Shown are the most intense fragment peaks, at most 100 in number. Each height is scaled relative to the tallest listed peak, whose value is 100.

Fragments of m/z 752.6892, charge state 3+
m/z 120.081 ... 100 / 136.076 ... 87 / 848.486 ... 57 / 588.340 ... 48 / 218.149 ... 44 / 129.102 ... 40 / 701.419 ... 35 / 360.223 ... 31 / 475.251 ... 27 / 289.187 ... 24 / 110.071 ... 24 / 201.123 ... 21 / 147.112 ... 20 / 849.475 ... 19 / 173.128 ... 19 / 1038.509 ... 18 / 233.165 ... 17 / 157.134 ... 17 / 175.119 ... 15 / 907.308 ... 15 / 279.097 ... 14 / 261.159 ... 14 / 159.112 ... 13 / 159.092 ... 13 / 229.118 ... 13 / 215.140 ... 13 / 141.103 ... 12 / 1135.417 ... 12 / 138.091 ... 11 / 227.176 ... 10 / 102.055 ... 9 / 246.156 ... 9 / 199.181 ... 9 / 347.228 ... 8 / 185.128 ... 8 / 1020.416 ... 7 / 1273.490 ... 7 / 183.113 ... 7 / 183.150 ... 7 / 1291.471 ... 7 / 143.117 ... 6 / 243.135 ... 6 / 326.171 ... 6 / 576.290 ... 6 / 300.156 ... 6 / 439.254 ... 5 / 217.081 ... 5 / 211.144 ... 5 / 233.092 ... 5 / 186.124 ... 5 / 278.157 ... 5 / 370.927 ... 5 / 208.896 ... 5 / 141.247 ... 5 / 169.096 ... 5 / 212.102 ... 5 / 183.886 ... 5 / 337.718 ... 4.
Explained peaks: nothing assigned
Leading candidate: no reliable match

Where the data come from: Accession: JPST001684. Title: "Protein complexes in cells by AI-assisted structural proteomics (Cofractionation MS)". Species sampled: Bacillus subtilis subsp. subtilis str. 168. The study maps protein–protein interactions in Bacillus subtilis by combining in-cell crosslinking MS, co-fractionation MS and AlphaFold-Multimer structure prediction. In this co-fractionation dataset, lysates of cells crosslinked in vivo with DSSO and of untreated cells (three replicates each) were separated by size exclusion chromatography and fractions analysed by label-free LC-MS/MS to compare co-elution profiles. Sample details: strain: 168. Proteolysis was carried out with trypsin. Data were collected on Q Exactive.